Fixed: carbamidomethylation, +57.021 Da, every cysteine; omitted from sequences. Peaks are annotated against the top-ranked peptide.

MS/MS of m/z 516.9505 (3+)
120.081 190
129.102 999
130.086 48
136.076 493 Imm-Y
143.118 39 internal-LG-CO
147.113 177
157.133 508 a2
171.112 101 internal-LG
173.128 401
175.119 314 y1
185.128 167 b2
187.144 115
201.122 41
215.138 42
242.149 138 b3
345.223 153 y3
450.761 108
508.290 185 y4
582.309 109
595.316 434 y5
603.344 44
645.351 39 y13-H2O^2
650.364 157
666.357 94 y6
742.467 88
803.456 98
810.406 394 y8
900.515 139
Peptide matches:
- ALGLVDGLGSASYVAR 99%
Modifications: none
Monoisotopic mass: 1547.8308 Da
Backbone bonds with an ion: 8 of 15
Protein match: Peptidase (PP_1908, Q88LM2)
Residues: 269-284
Protein's organism: Pseudomonas putida
Precursor neutral mass: 1547.830 Da
Residues whose order the peaks leave open: A1-L2, L4-L8, G9-S10, V14-A15

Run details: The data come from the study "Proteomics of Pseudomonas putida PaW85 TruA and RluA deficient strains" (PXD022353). The biological source of the sample is Pseudomonas putida KT2440. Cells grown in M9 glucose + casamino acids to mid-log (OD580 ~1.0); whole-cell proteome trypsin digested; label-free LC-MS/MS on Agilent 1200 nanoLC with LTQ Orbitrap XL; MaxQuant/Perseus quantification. Recorded for this sample: strain: PaW85 (KT2440 isogenic); material: whole cells; genotype: truA deletion; medium: M9 glucose + casamino acids; time: mid-log phase. Protease: trypsin. For these measurements the instrument was LTQ Orbitrap XL.